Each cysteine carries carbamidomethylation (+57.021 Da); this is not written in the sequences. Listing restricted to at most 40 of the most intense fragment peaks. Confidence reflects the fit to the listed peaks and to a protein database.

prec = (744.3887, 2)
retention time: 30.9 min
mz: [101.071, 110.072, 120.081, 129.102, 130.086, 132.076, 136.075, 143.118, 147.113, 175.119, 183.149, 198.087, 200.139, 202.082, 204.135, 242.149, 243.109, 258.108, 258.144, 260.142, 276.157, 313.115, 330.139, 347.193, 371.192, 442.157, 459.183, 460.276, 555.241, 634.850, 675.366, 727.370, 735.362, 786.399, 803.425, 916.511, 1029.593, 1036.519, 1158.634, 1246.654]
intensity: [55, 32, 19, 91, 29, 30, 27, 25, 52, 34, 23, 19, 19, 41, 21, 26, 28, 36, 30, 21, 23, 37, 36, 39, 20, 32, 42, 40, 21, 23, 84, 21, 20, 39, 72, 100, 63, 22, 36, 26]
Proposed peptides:
* SNQELLQSQLAEK: 0.99
Mods: none | Molecular formula: C62H106N18O24 | Theoretical neutral mass: 1486.7627 Da | Precursor error: +0.1 ppm | Matched intensity: 75% | Precursor neutral mass: 1486.763 Da | Residues the ladder does not order: S1-N2, S8-Q9
Labelled peaks:
immonium Q 101.071
y1-H2O 129.102
y1-NH3 130.086
y1 147.113
b2 202.082
internal LQ 242.149
internal NQ 243.109
internal QE 258.108
y2-H2O 258.144
y2 276.157
b3-NH3 313.115
b3 330.139
y3 347.193
internal QEL 371.192
b4-NH3 442.157
b4 459.183
y4 460.276
b5-NH3 555.241
y11-H2O^2+ 634.850
y6 675.366
y7-NH3 786.399
y7 803.425
y8 916.511
y9 1029.593
y10 1158.634

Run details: The sample comes from Equus caballus. Sample conditions: material: embryo (conceptus). Digest: trypsin. Data were collected with HCD fragmentation on Q Exactive HF.